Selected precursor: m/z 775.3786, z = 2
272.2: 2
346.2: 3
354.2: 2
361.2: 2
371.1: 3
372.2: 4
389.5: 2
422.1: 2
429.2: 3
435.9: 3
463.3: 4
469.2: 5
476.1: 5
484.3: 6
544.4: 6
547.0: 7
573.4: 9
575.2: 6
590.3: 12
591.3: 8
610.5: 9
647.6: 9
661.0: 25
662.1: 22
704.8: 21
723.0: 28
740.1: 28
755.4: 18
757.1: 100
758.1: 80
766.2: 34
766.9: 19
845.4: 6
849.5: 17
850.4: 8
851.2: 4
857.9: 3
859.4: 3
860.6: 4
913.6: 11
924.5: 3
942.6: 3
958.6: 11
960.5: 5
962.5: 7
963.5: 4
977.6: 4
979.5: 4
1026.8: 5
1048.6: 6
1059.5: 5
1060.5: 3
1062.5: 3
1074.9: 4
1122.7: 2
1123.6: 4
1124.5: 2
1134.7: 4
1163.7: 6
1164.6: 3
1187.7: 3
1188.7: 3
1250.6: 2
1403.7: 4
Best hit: DFVEVTPD(+57.02)NISTR, probability 25%
Observed mass: 1548.743 Da
Ion assignments:
y3-NH3: 346.2
a4: 463.3
y5-NH3: 573.4
b5 or y5: 590.3
parent-H2O²⁺: 766.2
y7: 859.4
y9: 1059.5
y9 13C: 1060.5
b10: 1187.7

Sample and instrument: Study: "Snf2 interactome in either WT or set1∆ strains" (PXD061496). The sample originates from Saccharomyces cerevisiae. Digestion was done with trypsin. Acquisition instrument: Orbitrap Fusion. MS2 resolution: low (0.5 m/z tolerance).